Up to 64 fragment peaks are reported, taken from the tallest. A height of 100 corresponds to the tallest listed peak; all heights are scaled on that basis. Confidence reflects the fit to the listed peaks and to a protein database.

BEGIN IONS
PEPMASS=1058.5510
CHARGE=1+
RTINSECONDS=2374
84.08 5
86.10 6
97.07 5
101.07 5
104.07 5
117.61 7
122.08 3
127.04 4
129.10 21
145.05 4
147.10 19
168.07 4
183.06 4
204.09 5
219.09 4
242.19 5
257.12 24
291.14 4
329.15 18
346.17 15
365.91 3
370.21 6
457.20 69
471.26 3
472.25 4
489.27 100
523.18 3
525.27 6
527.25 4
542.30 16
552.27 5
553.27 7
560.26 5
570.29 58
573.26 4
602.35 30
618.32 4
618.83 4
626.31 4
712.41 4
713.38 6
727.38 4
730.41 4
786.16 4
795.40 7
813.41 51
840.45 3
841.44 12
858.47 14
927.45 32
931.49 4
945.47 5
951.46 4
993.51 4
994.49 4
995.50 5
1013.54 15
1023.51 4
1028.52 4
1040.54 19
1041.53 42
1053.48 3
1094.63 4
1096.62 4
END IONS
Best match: AEQQIKDNL
Confidence in the match: near certain, 99%
PTMs: none
Chemical formula: C44H75N13O17
Calculated monoisotopic mass: 1057.5404 Da
Precursor error: +3.2 ppm
Matched intensity: 73%
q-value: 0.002
From protein: Nuclear receptor coactivator 4 (NCOA4, Q13772)
Taxon: Homo sapiens
Neutral mass: 1057.544 Da
Fragment annotation:
489.27 y4+
457.20 b4+
570.29 b5+
813.41 b7+
1041.53 prec-NH3+
927.45 b8+
602.35 y5+
257.12 int. QQ
1040.54 prec-H2O+
329.15 b3+
542.30 a5+
858.47 y7+
841.44 y7-NH3+
795.40 b7-H2O+
553.27 b5-NH3+
370.21 int. QQI
713.38 y6-NH3+
86.10 immonium L/I
101.07 immonium Q
552.27 b5-H2O+
84.08 immonium K-NH3
242.19 int. IK
730.41 y6+
472.25 y4-NH3+
712.41 y6-H2O+
840.45 y7-H2O+
471.26 y4-H2O+

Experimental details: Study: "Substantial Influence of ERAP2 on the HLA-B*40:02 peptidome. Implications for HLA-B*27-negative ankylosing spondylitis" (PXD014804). Organism of origin: Homo sapiens. Conditions of this sample: strain: HMy2.C1R transfected with HLA-B*40:02; material: B lymphoblastoid cells; extract: HLA class I-bound peptides (W6/32 immunoaffinity, acid elution). There was no protease digestion in this experiment. For these measurements the instrument was Q Exactive and fragmentation was done by HCD.